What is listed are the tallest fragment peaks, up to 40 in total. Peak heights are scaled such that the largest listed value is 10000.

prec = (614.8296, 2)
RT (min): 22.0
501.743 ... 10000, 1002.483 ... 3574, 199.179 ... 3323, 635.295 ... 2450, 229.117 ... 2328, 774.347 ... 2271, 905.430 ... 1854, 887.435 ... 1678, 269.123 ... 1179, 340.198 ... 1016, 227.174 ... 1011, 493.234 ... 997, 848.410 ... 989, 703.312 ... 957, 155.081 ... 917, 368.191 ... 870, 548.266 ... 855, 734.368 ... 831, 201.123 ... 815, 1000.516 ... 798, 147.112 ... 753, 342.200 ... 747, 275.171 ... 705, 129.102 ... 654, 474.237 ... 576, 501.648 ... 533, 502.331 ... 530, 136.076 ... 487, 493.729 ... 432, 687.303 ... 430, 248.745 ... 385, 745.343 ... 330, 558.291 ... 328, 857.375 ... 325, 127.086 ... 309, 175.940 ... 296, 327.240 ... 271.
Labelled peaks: y1 +K = 147.11, y2 +Q = 275.17, y5 +GSE = 548.27, y6 +S = 635.30, y7 +V = 734.37, y8 +N = 848.41, y9 +G = 905.43, y10 +P = 1002.48, y10²⁺ = 501.74, y11²⁺ +L = 558.29, b2 +LL = 227.17, y1-H2O = 129.10, y10-NH3²⁺ = 493.23, a2 = 199.18, int(PG-CO) = 127.09, int(PG) = 155.08, int(PGN) = 269.12, int(PGNV) = 368.19
Candidate peptides:
  LLPGNVSGSEQK (0.99)
Mods: none
Bond coverage: 9 of 11
Protein: Dynactin subunit 1 (dnc-1, E2JKZ0)
Position in protein: 913-924
Protein's organism: Caenorhabditis elegans
Precursor neutral mass: 1227.645 Da

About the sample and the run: Organism: Caenorhabditis elegans. Sample conditions: material: embryos; treatment: heat stress (26 °C); extract: GFP-Trap immunoprecipitation. Protease: trypsin. MS2 spectra: HCD, acquired on Orbitrap Exploris 480.